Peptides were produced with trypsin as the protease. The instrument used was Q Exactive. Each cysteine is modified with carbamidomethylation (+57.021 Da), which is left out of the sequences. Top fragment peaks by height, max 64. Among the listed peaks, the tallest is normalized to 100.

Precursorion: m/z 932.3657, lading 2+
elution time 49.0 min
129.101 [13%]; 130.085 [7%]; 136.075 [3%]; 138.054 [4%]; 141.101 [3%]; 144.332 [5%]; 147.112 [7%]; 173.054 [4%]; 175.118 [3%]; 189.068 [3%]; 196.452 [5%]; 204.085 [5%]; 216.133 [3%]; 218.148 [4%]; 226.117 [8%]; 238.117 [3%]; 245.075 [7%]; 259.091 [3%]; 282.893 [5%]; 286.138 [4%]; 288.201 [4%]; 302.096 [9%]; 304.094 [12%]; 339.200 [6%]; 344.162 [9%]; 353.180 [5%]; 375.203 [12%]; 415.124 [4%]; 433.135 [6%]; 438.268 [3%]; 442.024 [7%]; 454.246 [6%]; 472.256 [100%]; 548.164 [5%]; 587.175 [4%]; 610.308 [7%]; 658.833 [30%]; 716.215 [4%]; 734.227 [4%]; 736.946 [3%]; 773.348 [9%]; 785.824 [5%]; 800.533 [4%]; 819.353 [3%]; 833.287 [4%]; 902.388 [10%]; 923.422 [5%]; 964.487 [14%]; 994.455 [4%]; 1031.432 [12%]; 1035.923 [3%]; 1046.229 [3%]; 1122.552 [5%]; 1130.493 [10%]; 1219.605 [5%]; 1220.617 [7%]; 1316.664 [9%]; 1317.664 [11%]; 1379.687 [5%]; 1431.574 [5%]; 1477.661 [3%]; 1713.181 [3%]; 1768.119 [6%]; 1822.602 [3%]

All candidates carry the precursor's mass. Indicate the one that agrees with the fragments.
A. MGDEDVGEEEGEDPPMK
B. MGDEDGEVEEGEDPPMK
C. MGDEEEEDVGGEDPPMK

The answer is B.

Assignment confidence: secure
Peak labels:
| m/z | ion |
|---|---|
| 147.11 | y1 |
| 375.20 | y3 |
| 472.26 | y4 |
| 773.35 | y7 |
| 902.39 | y8 |
| 1031.43 | y9 |
| 1130.49 | y10 |
| 1431.57 | y13 |
| 189.07 | b2 |
| 304.09 | b3 |
| 433.14 | b4 |
| 548.16 | b5 |
| 734.23 | b7 |
| 833.29 | b8 |
| 129.10 | y1-H2O |
| 130.09 | y1-NH3 |
| 454.25 | y4-H2O |
| 415.12 | b4-H2O |
| 587.18 | b6-H2O |
| 716.22 | b7-H2O |
| 173.05 | GD internal |
| 245.08 | DE internal |
| 259.09 | EE internal |
| 286.14 | GEV internal |
| 302.10 | GDE internal |